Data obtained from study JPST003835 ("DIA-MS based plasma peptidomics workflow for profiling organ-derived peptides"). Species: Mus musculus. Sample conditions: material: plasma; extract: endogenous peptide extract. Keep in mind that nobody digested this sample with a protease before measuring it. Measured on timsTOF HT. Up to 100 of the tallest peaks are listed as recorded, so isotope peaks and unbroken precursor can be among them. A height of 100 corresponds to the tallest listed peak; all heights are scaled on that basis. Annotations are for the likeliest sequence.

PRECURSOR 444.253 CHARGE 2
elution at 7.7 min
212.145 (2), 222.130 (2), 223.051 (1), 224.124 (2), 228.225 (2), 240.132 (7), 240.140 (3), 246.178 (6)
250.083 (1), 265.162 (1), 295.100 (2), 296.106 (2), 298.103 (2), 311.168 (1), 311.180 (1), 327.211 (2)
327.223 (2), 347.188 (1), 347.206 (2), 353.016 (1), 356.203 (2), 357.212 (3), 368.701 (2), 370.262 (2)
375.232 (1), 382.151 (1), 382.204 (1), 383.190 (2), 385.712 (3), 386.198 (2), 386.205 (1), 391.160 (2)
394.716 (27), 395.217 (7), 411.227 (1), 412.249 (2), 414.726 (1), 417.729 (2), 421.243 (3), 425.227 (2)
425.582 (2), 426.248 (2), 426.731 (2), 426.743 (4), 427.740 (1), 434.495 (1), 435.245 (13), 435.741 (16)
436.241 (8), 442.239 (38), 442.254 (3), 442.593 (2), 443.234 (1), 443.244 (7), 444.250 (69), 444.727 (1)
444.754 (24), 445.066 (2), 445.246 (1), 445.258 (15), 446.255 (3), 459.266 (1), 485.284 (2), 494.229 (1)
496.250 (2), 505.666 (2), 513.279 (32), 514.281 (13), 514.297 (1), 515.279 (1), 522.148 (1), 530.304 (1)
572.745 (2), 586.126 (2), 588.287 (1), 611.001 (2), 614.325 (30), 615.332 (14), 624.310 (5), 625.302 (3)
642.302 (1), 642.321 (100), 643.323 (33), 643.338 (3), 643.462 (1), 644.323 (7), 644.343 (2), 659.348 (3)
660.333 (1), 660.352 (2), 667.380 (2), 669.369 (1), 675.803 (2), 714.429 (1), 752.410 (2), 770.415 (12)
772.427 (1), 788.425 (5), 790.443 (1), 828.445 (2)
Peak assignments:
- y(2), 246.178
- y(4), 446.255
- b(3), 327.211
- b(4), 442.239
- b(5), 513.279
- b(6), 642.321
- b(7), 770.415
- b(7)^2, 385.712
- y(3)-H2O, 357.212
- b(5)-NH3, 496.250
- b(6)-H2O, 624.310
- b(6)-NH3, 625.302
- b(7)-H2O, 752.410
- a(5), 485.284
- a(6), 614.325
- parent-H2O^2, 435.245
- parent-NH3^2, 435.741
- parent^2, 444.250
- parent-NH3^2+i, 436.241
- parent^2+i, 444.754
- parent^2+2i, 445.258
- b(5)+i, 514.281
- a(6)+i, 615.332
- b(6)+i, 643.323
- b(6)+2i, 644.323
Peptide: RGIDAEKV
Est. probability: 98%
Modified residues: none
Theoretical neutral mass: 886.4872 Da
Intensity explained: 72%
Cleavages seen: 5 of 7
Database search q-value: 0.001
Species: Mus musculus
Precursor neutral mass: 886.491 Da